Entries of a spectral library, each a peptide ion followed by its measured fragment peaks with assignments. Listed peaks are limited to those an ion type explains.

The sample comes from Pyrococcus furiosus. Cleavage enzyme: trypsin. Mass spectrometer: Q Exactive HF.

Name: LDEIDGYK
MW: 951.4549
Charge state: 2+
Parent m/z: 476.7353
Ion m/z   I(rel)    Ion
129.10    72        y1-H2O
130.09    28        y1-NH3
136.08    22        imm Y
147.11    42        y1
201.12    70        a2
229.12    54        b2
245.08    26        DE internal
367.20    100       y3
482.22    35        y4
595.31    21        y5
724.35    27        y6
839.38    99        y7
Chance of being right: 99%

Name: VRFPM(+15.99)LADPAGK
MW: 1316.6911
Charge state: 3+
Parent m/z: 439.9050
Ion m/z   I(rel)    Ion
120.08    7         b2-NH3 2+
129.10    18        y1-H2O
130.09    8         y1-NH3
147.11    11        y1
169.10    9         PA internal
186.12    9         y2-H2O
204.13    41        y2
226.12    8         PAG internal
239.15    15        b2-NH3
244.13    8         y5 2+
250.65    16        b4 2+
256.18    16        b2
275.17    19        y3
284.12    5         ADP internal
324.17    17        b5 2+
354.21    8         y4-H2O
372.22    100       y4
375.25    8         a3
403.25    73        b3
487.25    12        y5
558.29    16        y6
583.34    9         b5-CH4SO
647.33    28        b5
671.37    11        y7
760.42    5         b6
Chance of being right: 99%